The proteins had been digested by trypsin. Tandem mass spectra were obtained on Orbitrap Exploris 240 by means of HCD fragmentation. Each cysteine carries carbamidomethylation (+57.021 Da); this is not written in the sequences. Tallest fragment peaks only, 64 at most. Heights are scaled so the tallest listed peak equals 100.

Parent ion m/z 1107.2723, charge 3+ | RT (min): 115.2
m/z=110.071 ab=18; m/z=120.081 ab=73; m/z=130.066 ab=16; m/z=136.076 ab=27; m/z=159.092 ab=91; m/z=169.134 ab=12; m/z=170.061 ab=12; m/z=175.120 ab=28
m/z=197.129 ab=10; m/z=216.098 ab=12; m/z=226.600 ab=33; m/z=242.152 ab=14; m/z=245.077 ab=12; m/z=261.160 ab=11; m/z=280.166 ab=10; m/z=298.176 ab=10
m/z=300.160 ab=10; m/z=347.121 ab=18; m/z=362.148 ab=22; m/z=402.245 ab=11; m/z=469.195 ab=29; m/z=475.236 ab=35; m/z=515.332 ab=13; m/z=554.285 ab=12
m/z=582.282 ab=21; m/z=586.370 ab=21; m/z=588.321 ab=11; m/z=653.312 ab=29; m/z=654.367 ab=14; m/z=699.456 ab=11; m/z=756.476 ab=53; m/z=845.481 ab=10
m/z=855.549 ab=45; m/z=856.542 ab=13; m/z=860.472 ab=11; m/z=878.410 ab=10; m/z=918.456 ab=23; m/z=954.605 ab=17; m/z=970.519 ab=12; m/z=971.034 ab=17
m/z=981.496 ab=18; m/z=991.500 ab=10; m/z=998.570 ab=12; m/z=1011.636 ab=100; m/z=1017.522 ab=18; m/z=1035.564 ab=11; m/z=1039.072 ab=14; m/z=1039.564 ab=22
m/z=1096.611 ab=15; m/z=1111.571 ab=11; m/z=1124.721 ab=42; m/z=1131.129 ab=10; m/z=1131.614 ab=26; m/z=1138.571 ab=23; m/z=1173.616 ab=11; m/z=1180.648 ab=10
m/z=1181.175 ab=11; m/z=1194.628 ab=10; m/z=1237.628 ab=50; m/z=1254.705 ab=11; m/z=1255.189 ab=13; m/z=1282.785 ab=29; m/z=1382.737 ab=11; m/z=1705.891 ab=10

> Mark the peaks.
175.120 y1 +R, 402.245 y3 +NL, 515.332 y4 +L, 586.370 y5 +A, 699.456 y6 +L, 756.476 y7 +G, 855.549 y8 +V, 954.605 y9 +V, 1011.636 y10 +G, 1124.721 y11 +L, 1282.785 y13 +SA, 878.410 b6, 991.500 b7 +L, 1138.571 b8 +F, 1237.628 b9 +V, 169.134 int(VP-CO), 197.129 int(VP), 242.152 int(ALG), 261.160 int(LF), 280.166 int(PVT-H2O), 298.176 int(PVT), 654.367 int(PVTGLW), 110.071 imm(H), 120.081 imm(F), 159.092 imm(W)

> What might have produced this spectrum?
WLHFFM(+15.99)LFVPVTGLWM(+15.99)SALGVVGLALNLR (secure)

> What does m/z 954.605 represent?
m/z 954.605 = y9; the last 9 residues (VVGLALNLR), charge 1+.

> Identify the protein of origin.
Photosystem II D2 protein (psbD, P56761), residues 267 to 295.

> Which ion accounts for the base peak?
Assignment for m/z 1011.636: y10, i.e. the last 10 residues (GVVGLALNLR), charge 1+.

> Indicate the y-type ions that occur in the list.
y1, y3, y4, y5, y6, y7, y8, y9, y10, y11 and y13.